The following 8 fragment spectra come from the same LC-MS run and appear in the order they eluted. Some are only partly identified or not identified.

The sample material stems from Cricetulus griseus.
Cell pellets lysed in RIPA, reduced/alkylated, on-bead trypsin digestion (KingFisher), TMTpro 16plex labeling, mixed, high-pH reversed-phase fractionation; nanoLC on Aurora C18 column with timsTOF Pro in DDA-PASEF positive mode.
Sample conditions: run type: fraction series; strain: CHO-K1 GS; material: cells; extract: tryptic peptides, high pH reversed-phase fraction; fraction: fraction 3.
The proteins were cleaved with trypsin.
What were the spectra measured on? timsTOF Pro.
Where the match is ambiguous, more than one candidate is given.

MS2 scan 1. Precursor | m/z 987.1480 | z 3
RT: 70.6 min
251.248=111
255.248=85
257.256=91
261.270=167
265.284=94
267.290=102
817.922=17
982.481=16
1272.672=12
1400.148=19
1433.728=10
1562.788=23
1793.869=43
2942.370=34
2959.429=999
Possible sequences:
1) [TMTpro]-K[TMTpro]ENC[Carbamidomethyl]MYQAC[Carbamidomethyl]PTQDC[Carbamidomethyl]NK[TMTpro] (0.60)
Assignments: 1562.79 is b7; 1793.87 is b9; 2959.43 is parent

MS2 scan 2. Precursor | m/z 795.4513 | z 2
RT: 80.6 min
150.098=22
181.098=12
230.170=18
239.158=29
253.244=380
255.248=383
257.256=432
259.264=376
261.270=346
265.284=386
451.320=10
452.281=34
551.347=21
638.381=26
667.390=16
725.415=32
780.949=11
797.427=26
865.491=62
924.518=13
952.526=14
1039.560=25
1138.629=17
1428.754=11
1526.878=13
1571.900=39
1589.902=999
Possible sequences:
1) [TMTpro]-FVSSPTSEK[TMTpro] (0.90)
Formula: C59[13C]14H118N12[15N]4O22 | Monoisotopic mass: 1588.8958 Da | Share of listed intensity explained: 33% | Bond coverage: 6 of 8
Assignments: 451.32 is y1; 452.28 is b1; 551.35 is b2; 638.38 is b3; 667.39 is y3; 725.42 is b4; 865.49 is y5; 952.53 is y6; 1039.56 is y7; 1138.63 is y8; 1589.90 is parent

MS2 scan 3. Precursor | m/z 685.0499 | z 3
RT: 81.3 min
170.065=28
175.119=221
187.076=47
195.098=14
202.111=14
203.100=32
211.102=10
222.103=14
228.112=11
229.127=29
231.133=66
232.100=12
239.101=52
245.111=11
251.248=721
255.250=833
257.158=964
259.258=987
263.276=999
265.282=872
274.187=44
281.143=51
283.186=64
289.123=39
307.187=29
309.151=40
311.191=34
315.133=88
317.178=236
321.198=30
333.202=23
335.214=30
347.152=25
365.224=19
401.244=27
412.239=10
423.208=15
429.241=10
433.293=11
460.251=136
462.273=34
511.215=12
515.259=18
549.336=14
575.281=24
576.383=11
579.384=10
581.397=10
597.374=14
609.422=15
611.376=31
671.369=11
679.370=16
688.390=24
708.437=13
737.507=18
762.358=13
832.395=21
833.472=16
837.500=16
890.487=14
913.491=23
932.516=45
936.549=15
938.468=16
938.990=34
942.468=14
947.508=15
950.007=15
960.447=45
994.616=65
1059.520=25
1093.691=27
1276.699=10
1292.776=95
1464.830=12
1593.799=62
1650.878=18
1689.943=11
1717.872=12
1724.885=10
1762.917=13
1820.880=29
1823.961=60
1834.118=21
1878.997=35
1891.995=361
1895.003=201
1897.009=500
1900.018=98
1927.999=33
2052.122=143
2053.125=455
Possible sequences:
1) [TMTpro]-K[TMTpro]QEVQAWDGEVR (0.99)
Formula: C78[13C]14H147N21[15N]4O27 | Monoisotopic mass: 2052.1249 Da | Share of listed intensity explained: 23% | Bond coverage: 11 of 11 | Species: Cricetulus griseus
Assignments: 175.12 is y1; 257.16 is y2-NH3; 274.19 is y2; 433.29 is b2²⁺; 460.25 is y4; 575.28 is y5; 611.38 is b5²⁺; 679.37 is parent-NH3³⁺; 737.51 is b1; 832.40 is y7; 890.49 is b10²⁺; 960.45 is y8; 994.62 is b3; 1059.52 is y9; 1093.69 is b4; 1292.78 is b6; 1650.88 is b9; 1762.92 is b10-NH3; 1879.00 is b11; 2053.13 is parent

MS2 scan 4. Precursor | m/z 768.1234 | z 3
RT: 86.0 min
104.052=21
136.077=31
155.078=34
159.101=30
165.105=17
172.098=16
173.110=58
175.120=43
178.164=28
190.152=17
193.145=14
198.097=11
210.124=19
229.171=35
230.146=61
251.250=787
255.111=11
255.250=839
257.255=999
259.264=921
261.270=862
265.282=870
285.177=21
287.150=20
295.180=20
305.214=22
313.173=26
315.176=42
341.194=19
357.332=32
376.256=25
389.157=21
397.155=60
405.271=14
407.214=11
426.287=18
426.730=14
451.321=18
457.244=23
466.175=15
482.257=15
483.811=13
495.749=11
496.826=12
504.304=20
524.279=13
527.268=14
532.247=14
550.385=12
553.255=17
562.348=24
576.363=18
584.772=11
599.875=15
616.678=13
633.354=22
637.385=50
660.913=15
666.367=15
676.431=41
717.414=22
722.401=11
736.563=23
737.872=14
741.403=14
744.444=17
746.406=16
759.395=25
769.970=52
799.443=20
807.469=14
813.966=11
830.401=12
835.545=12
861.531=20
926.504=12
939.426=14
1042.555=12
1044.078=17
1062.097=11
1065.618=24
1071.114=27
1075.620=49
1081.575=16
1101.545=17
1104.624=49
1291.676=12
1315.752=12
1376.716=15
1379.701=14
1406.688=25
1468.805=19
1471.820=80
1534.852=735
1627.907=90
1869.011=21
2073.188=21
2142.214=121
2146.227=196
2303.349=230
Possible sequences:
1) [TMTpro]-AVSISVQDK[TMTpro]EGEK[TMTpro] (0.90)
Formula: C82[13C]21H175N19[15N]6O32 | Monoisotopic mass: 2301.3362 Da | Share of listed intensity explained: 4% | Bond coverage: 7 of 12
Assignments: 305.21 is intact tag; 376.26 is b1; 451.32 is y1; 562.35 is b3; 599.88 is y5²⁺; 637.39 is y3; 744.44 is b5-H2O; 861.53 is b6; 926.50 is b12²⁺; 1104.62 is b8; 1627.91 is y9

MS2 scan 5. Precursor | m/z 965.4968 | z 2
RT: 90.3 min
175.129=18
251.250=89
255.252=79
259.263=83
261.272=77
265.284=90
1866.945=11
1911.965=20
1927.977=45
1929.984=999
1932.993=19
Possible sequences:
1) [TMTpro]-EQLMSSSISSGSGSLR (0.60)
Assignments: 1929.98 is parent

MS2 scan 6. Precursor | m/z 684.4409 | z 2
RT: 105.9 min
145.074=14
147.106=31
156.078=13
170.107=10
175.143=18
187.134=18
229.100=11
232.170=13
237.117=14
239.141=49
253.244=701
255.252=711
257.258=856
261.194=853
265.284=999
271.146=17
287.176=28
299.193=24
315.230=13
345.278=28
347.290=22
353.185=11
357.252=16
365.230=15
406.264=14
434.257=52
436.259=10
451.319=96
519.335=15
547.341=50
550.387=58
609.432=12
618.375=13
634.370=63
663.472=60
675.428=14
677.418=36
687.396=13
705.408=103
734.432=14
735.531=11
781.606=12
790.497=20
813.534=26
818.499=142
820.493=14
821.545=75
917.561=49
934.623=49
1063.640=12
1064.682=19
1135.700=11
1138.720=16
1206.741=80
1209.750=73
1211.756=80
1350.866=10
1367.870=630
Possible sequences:
1) [TMTpro]-ELSALVK[TMTpro] (0.90)
Formula: C50[13C]14H112N10[15N]4O17 | Monoisotopic mass: 1366.8681 Da | Share of listed intensity explained: 24% | Bond coverage: 6 of 6
Assignments: 406.26 is a1; 434.26 is b1; 451.32 is y1; 547.34 is b2; 550.39 is y2; 634.37 is b3; 663.47 is y3; 675.43 is parent-H2O²⁺; 677.42 is a4; 687.40 is b4-H2O; 705.41 is b4; 790.50 is a5; 818.50 is b5; 821.55 is y5; 917.56 is b6; 934.62 is y6; 1367.87 is parent

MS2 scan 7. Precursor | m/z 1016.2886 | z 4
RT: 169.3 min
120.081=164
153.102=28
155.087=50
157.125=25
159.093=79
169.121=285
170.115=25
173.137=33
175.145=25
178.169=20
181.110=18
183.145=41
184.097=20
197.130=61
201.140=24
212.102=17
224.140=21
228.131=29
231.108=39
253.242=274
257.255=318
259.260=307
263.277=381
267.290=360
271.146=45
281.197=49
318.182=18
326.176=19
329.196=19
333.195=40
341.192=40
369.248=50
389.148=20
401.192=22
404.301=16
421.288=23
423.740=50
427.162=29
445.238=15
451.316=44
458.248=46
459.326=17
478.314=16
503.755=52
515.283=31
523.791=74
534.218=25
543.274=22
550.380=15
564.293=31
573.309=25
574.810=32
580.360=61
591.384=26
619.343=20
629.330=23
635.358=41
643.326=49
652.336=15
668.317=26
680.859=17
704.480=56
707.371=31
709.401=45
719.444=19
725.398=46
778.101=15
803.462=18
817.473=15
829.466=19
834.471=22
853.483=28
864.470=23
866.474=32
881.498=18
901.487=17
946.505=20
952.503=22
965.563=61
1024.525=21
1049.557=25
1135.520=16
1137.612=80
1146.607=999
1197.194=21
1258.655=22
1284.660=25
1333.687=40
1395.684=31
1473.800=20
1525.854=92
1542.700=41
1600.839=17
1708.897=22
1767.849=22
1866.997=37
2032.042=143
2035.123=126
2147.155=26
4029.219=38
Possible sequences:
1) [TMTpro]-SGSVQTC[Carbamidomethyl]IFEEQPALPVLLPTSSGLPPGWEEK[TMTpro] (0.90)
Formula: C171[13C]14H291N39[15N]4O56S | Monoisotopic mass: 4061.1317 Da | Share of listed intensity explained: 27% | Bond coverage: 11 of 31
Assignments: 120.08 is imm. F; 159.09 is imm. W; 451.32 is y1; 534.22 is internal FEEQ; 543.27 is internal PTSSGL; 580.36 is y2; 591.38 is internal PALPVL; 635.36 is b4; 709.40 is y3; 864.47 is b6; 901.49 is y14²⁺; 952.50 is y5; 1049.56 is y6; 1146.61 is y7; 1284.66 is b9; 1395.68 is b10-H2O; 1767.85 is b13

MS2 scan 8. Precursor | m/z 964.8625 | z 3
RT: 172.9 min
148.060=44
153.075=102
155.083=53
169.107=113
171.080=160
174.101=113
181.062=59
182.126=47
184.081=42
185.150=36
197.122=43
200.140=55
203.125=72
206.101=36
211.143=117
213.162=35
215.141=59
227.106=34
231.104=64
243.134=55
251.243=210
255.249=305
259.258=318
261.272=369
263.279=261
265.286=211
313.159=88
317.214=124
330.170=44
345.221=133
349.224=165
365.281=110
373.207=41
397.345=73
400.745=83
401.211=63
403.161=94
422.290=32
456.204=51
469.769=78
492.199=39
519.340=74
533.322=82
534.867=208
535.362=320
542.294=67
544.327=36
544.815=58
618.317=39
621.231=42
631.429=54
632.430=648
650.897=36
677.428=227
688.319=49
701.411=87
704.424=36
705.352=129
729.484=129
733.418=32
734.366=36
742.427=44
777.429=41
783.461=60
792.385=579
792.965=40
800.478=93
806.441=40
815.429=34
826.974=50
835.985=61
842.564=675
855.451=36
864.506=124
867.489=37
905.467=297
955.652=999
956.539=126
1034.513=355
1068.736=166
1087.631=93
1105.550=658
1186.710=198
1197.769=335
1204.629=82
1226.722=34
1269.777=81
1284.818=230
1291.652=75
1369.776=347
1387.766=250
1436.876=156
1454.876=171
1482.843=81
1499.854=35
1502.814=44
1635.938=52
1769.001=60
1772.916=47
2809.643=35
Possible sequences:
1) [TMTpro]-TLLPLLLESSTESVAEISSNSLER (0.99)
Formula: C119[13C]7H215N29[15N]2O45 | Monoisotopic mass: 2891.5664 Da | Share of listed intensity explained: 44% | Bond coverage: 16 of 23 | Species: Cricetulus griseus
Assignments: 211.14 is internal LP; 215.14 is internal LE-CO; 243.13 is internal LE; 519.34 is b2; 618.32 is y5; 632.43 is b3; 688.32 is y6-NH3; 705.35 is y6; 729.48 is b4; 792.39 is y7; 842.56 is b5; 905.47 is y8; 955.65 is b6; 1034.51 is y9; 1068.74 is b7; 1105.55 is y10; 1197.77 is b8; 1204.63 is y11; 1284.82 is b9; 1291.65 is y12; 1454.88 is b11-H2O